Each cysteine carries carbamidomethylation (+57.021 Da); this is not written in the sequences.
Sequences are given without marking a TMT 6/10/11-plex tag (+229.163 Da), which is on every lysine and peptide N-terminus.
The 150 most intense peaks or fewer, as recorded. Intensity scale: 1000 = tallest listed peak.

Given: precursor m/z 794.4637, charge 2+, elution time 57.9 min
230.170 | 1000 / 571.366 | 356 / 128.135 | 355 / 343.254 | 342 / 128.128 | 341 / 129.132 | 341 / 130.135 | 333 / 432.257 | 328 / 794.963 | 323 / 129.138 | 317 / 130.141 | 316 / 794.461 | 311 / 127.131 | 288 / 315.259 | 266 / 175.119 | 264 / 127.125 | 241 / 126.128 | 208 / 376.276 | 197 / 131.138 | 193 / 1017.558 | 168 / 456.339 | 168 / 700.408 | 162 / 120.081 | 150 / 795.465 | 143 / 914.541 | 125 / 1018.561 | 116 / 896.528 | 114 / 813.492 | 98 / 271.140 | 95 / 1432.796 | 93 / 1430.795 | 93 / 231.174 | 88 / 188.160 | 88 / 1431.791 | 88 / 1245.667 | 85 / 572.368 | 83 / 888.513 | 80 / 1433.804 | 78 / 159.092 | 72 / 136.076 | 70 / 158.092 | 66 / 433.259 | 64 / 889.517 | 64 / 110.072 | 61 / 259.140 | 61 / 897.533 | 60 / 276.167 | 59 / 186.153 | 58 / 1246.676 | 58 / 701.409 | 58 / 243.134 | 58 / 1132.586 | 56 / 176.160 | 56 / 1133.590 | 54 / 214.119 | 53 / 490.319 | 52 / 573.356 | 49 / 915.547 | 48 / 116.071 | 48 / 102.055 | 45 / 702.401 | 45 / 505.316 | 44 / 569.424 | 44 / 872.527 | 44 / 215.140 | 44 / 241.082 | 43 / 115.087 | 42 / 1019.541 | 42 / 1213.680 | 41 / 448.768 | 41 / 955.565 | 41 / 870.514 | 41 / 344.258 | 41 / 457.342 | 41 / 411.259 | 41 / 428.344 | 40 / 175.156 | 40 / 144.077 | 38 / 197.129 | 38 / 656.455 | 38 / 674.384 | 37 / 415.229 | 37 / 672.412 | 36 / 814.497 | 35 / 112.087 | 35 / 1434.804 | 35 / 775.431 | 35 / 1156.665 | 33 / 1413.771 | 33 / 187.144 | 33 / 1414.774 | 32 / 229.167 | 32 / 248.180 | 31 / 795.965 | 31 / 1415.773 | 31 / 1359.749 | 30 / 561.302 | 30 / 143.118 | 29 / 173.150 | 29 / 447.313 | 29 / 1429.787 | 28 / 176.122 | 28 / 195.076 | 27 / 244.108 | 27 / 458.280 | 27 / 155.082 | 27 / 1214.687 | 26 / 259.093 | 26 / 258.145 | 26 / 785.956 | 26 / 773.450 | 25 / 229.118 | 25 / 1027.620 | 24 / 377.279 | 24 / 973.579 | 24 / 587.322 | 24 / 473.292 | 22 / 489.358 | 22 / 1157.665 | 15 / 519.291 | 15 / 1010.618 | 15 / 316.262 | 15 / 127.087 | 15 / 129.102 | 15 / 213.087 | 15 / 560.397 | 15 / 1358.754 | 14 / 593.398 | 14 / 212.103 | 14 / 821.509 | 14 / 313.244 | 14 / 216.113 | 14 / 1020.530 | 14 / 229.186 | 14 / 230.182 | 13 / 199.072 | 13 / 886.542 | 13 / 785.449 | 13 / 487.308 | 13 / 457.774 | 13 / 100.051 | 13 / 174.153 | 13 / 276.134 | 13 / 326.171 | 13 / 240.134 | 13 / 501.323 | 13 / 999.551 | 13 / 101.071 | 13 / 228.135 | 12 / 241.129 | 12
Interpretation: LLDELTLEGVTR
Confidence in the match: 99%
Modified residues: only the fixed ones
Precursor mass error: +2.9 ppm
Intensity explained: 75%
Backbone bonds with an ion: 11 of 11
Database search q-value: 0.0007
Protein match: NAD-dependent protein deacetylase sirtuin-2 (Sirt2, Q8VDQ8)
Residues: 58-69
Fragment annotation: 230.170: whole tag, 571.366: b3, 128.135: reporter, 343.254: b1, 128.128: reporter, 129.132: reporter, 130.135: reporter, 432.257: y4, 794.963: precursor++ isotope, 129.138: reporter, 130.141: reporter, 794.461: precursor++, 127.131: reporter, 315.259: a1, 175.119: y1, 127.125: reporter, 126.128: reporter, 131.138: reporter, 1017.558: y9, 456.339: b2, 700.408: b4, 795.465: precursor++ 2nd isotope, 914.541: b6, 1018.561: y9 isotope, 896.528: b6-H2O, 813.492: b5, 231.174: whole tag isotope, 1245.667: y11, 572.368: b3 isotope, 888.513: y8, 158.092: y1-NH3, 433.259: y4 isotope, 889.517: y8 isotope, 259.140: y2-NH3, 897.533: b6-H2O isotope, 276.167: y2, 1246.676: y11 isotope, 701.409: b4 isotope, 243.134: int. EL, 1132.586: y10, 1133.590: y10 isotope, 915.547: b6 isotope, 102.055: imm E, 215.140: int. LT, 1213.680: b9, 344.258: b1 isotope, 457.342: b2 isotope, 428.344: a2, 197.129: int. LT-H2O, 674.384: y6, 415.229: y4-NH3, 672.412: a4, 814.497: b5 isotope, 112.087: imm R-NH3, 775.431: y7, 1156.665: b8, 187.144: int. LT-CO, 795.965: precursor++ 3rd isotope, 561.302: y5, 176.122: y1 isotope, 1214.687: b9 isotope, 258.145: int. GVT, 229.118: int. LD, 1027.620: b7, 1157.665: b8 isotope, 316.262: a1 isotope, 886.542: a6, 785.449: precursor-H2O++, 240.134: int. GVT-H2O, 999.551: y9-H2O

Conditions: Sampled organism(s): Mus musculus. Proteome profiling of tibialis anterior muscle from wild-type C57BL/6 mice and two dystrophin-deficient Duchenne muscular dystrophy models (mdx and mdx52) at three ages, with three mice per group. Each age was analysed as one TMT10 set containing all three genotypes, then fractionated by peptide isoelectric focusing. The sample was digested using trypsin. The mass spectrometer used was Q Exactive, with HCD as the fragmentation method.